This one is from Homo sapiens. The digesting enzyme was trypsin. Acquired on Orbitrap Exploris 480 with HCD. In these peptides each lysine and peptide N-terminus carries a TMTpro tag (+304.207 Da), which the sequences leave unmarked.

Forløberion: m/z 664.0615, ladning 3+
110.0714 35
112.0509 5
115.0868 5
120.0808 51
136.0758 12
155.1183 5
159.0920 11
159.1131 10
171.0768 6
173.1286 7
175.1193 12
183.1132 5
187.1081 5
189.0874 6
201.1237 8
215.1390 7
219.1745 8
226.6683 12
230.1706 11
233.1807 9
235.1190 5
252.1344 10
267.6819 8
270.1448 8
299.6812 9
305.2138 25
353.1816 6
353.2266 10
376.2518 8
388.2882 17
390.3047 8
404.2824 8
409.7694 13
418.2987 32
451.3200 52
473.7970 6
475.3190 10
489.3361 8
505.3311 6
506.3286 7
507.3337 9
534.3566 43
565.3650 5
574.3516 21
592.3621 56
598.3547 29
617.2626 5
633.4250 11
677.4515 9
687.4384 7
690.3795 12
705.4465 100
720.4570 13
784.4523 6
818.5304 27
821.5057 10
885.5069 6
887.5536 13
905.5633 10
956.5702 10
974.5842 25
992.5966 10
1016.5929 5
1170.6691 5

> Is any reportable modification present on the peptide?
Yes. On the peptide: oxidation on M12.

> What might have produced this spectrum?
ISSILSSLTSVM(ox)K
Certainty: secure

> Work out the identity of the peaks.
b4+ at 705.4465 | b3+ at 592.3621 | y1+ at 451.3200 | y2-CH4SO+ at 534.3566 | b1+ at 418.2987 | y2+ at 598.3547 | b5+ at 818.5304 | b7-H2O+ at 974.5842 | whole tag at 305.2138 | b3-H2O+ at 574.3516 | y4-CH4SO+ at 720.4570 | b6-H2O+ at 887.5536 | y3-CH4SO+ at 633.4250 | y5-CH4SO+ at 821.5057 | int(SV-CO) at 159.1131 | b7+ at 992.5966 | b6+ at 905.5633 | y2++ at 299.6812 | a4+ at 677.4515 | y2-CH4SO++ at 267.6819 | int(SI) at 201.1237 | a1+ at 390.3047 | int(SI-CO) at 173.1286 | int(LT) at 215.1390 | b4-H2O+ at 687.4384 | b2+ at 505.3311 | y4+ at 784.4523 | int(TS) at 189.0874 | y5+ at 885.5069 | int(TS-H2O) at 171.0768 | int(SI-H2O) at 183.1132 | int(SV) at 187.1081

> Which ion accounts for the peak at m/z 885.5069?
m/z: 885.5069 | Ion: y5+ | Description: the last 5 residues (TSVMK), charge 1+